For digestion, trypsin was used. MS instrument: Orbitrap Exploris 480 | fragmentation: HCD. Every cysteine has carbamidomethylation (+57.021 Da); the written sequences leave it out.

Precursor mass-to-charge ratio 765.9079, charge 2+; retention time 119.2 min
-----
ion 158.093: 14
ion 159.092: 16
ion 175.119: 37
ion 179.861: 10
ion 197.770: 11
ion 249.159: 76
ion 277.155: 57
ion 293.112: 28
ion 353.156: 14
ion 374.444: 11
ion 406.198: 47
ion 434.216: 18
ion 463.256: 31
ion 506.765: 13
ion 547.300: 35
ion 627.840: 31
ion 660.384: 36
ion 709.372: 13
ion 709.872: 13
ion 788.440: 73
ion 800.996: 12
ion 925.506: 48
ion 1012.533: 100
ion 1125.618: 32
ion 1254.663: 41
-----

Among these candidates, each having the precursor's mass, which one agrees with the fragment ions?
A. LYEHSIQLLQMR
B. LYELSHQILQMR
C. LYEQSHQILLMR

B
How many b and y ions does each candidate match? 11 for A, 15 for B and 7 for C.

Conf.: very high
Peak assignments:
ion	m/z
y1	175.119
y3	434.216
y4	547.300
y5	660.384
y6	788.440
y7	925.506
y7(2+)	463.256
y8	1012.533
y8(2+)	506.765
y9	1125.618
y10	1254.663
y10(2+)	627.840
y11(2+)	709.372
b2	277.155
b3	406.198
y1-NH3	158.093
a2	249.159
int. YE	293.112
int. SHQ	353.156
y11(2+) M+1	709.872